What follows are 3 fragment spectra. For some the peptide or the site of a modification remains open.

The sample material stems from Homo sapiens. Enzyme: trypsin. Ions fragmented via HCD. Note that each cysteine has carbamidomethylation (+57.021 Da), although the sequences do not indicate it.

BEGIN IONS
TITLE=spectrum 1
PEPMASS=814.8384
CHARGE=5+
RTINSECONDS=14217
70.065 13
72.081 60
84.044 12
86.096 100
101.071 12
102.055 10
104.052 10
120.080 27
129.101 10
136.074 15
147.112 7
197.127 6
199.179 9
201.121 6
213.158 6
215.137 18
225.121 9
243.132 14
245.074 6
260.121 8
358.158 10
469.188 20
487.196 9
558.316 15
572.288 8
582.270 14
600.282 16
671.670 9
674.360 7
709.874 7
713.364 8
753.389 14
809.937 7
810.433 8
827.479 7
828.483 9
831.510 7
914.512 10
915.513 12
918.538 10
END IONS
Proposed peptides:
1) GFKDQIYDIFQKLNSNTQVVLLSATMPSDVLEVTKK	0.60
Peak labels: {"Imm-P": 70.065, "Imm-V": 72.081, "Imm-E-H2O": 84.044, "Imm-L/I": 86.096, "Imm-Q": 101.071, "Imm-E": 102.055, "Imm-M": 104.052, "Imm-F": 120.080, "y1-H2O": 129.101, "Imm-Y": 136.074, "y1": 147.112, "int LS": 201.121, "int VL": 213.158, "int LE-CO": 215.137, "int LE-H2O": 225.121, "int LE": 243.132, "int SAT": 260.121, "y10++": 558.316, "b17+++": 671.670, "y12++": 674.360, "y13++": 709.874, "y14++": 753.389, "y15++": 809.937, "y15++ iso1": 810.433, "y8-NH3": 914.512}

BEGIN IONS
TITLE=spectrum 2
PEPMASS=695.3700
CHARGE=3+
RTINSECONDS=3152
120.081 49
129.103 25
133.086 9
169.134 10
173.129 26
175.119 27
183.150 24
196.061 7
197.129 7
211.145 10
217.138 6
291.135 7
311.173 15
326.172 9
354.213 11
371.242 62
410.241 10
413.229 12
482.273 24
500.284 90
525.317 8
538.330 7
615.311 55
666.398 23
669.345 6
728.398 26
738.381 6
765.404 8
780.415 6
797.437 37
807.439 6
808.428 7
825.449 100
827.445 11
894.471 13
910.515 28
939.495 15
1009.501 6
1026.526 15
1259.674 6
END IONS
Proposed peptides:
1) KPVNVQMLFSNPLDEPVR isolated at M+1	0.90
Mods: none; Elemental formula: C93H151N25O27S
Peak labels: {"Imm-F": 120.081, "int PV-CO": 169.134, "y1": 175.119, "int PL-CO": 183.150, "int PV": 197.129, "int PL": 211.145, "int PVN": 311.173, "int PLD": 326.172, "y3-NH3": 354.213, "y3": 371.242, "int PVNV": 410.241, "y7++": 413.229, "y4-H2O": 482.273, "y4": 500.284, "y5": 615.311, "b6": 666.398, "int PVNVQM": 669.345, "y6": 728.398, "b7-NH3": 780.415, "b7": 797.437, "y7-H2O": 807.439, "y7-NH3": 808.428, "y7": 825.449, "b8": 910.515, "y8": 939.495, "y9-NH3": 1009.501, "y9": 1026.526}

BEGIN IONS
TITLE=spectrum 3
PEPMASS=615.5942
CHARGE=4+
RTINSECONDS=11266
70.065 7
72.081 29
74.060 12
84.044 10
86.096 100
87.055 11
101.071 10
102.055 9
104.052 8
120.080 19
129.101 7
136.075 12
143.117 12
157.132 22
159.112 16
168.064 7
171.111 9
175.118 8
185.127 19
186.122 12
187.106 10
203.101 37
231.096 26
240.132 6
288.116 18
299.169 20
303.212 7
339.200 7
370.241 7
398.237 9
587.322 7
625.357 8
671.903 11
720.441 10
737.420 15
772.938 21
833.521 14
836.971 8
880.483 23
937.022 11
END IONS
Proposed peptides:
1) TEGLSVLSQAMAVIKEKIEEKR	0.90
Mods: none; Elemental formula: C106H187N29O35S
Peak labels: {"Imm-V": 72.081, "a1": 74.060, "Imm-E-H2O": 84.044, "Imm-L/I": 86.096, "Imm-Q": 101.071, "Imm-E": 102.055, "Imm-M": 104.052, "int GL-CO": 143.117, "int SV-CO": 159.112, "int GL": 171.111, "y1": 175.118, "int SV": 187.106, "a2": 203.101, "b2": 231.096, "b3": 288.116, "y2": 303.212, "y15+++": 587.322, "y11++": 671.903, "y12++": 737.420, "y13++": 772.938, "y14++": 836.971, "y15++": 880.483, "y16++": 937.022}